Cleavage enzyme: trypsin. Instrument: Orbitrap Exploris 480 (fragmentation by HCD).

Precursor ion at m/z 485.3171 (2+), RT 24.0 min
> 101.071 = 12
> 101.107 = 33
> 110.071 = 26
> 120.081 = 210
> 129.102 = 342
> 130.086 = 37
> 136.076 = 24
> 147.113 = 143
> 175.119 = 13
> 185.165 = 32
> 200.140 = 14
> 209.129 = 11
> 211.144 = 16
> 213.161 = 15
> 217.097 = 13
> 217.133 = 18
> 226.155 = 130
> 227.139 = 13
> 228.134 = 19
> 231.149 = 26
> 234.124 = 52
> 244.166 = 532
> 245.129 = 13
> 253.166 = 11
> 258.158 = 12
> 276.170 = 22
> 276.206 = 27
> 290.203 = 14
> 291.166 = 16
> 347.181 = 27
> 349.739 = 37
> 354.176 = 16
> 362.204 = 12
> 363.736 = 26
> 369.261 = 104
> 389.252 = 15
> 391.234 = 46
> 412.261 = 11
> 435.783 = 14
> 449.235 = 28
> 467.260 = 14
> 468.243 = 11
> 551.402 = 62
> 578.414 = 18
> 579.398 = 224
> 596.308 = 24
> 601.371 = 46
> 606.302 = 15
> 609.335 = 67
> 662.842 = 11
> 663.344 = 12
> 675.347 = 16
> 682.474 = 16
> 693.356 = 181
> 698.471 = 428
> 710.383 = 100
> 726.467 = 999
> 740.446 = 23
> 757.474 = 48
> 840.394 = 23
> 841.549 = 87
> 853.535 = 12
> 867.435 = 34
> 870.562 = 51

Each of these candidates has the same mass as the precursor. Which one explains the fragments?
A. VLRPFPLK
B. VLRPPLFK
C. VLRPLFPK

Answer C: VLRPLFPK.

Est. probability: 0.99
Ions assigned:
| m/z | ion |
|---|---|
| 726.467 | b6 |
| 244.166 | y2 |
| 698.471 | a6 |
| 129.102 | y1-H2O |
| 579.398 | b5 |
| 120.081 | F immonium |
| 147.113 | y1 |
| 226.155 | y2-H2O |
| 369.261 | b3 |
| 551.402 | a5 |
| 870.562 | y7 |
| 757.474 | y6 |
| 391.234 | y3 |
| 601.371 | y5 |
| 130.086 | y1-NH3 |
| 101.107 | K immonium |
| 185.165 | a2 |
| 363.736 | b6²⁺ |
| 740.446 | y6-NH3 |
| 217.133 | internal FP-CO |
| 211.144 | internal PL |
| 213.161 | b2 |
| 290.203 | b5²⁺ |
| 435.783 | y7²⁺ |
| 227.139 | y2-NH3 |
| 245.129 | internal FP |
| 853.535 | y7-NH3 |
| 412.261 | b7²⁺ |